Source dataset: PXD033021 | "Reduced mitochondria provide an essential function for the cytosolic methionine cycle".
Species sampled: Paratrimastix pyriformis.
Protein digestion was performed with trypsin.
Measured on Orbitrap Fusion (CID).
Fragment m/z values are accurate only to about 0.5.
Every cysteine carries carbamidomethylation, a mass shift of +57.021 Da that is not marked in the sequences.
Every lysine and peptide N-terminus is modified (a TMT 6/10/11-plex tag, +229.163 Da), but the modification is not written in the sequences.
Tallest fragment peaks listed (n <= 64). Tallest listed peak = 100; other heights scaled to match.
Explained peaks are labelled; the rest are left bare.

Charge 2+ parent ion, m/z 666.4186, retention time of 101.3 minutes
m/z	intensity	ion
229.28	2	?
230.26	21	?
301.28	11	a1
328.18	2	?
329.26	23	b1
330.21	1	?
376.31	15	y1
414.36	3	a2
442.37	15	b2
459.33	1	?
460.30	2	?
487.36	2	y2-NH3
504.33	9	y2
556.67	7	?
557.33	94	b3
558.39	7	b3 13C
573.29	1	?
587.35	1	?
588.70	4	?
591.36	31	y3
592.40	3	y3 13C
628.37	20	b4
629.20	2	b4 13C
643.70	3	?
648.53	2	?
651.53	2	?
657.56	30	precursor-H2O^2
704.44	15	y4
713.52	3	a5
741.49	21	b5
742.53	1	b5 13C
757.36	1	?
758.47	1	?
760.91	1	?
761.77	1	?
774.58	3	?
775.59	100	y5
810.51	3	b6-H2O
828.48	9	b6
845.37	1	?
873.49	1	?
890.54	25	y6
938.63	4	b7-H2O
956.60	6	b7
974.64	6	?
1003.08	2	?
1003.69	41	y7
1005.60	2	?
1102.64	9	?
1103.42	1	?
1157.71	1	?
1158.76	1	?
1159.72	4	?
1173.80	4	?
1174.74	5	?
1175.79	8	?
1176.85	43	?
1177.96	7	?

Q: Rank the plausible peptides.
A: VLDALSQK (confident)

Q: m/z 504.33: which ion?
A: m/z 504.33 represents y2, namely the last 2 residues (QK), charge 1+.

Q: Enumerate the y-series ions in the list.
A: y1, y2, y3, y4, y5, y6 and y7.